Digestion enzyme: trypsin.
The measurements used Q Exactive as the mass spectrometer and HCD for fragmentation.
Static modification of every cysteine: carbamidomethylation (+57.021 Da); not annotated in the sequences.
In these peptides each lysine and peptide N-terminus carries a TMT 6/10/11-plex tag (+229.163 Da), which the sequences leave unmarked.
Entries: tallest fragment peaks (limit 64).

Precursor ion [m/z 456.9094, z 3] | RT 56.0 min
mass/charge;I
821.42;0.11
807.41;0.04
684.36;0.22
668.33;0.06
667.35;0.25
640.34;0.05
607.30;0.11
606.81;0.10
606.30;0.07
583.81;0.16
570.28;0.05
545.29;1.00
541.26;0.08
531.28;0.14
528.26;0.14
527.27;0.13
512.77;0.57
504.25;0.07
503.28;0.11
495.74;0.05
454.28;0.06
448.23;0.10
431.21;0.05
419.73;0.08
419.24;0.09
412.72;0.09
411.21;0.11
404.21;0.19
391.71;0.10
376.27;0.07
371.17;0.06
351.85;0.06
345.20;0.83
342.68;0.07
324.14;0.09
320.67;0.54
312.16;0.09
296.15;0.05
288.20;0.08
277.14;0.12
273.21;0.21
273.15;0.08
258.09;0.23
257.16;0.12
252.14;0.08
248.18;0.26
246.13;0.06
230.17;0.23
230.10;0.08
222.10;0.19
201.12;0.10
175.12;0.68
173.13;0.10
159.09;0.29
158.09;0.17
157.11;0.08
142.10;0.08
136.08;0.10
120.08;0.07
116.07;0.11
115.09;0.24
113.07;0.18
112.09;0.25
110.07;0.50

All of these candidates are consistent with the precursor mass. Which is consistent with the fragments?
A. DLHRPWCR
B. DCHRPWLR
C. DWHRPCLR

Choice C, DWHRPCLR. Matched b and y ions stand at 3 for A, 6 for B and 12 for C.

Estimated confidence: very high, 99%
Peaks accounted for: y1 175.12; y2 288.20; y3 448.23; y4 545.29; y4^2 273.15; y6^2 419.73; y7^2 512.77; b1 345.20; b2 531.28; b3 668.33; b4^2 412.72; b6^2 541.26; y1-H2O 157.11; y1-NH3 158.09; y3-NH3 431.21; y4-NH3 528.26; y5-NH3 684.36; y5-NH3^2 342.68; y6-NH3 821.42; y6-NH3^2 411.21; y7-NH3^2 504.25; b4-NH3 807.41; b4-NH3^2 404.21; a2 503.28; a3 640.34; PC-CO internal 230.10; PC internal 258.09; WH-CO internal 296.15; WH internal 324.14; PCL internal 371.17; H immonium 110.07; R-NH3 immonium 112.09; W immonium 159.09; whole tag 230.17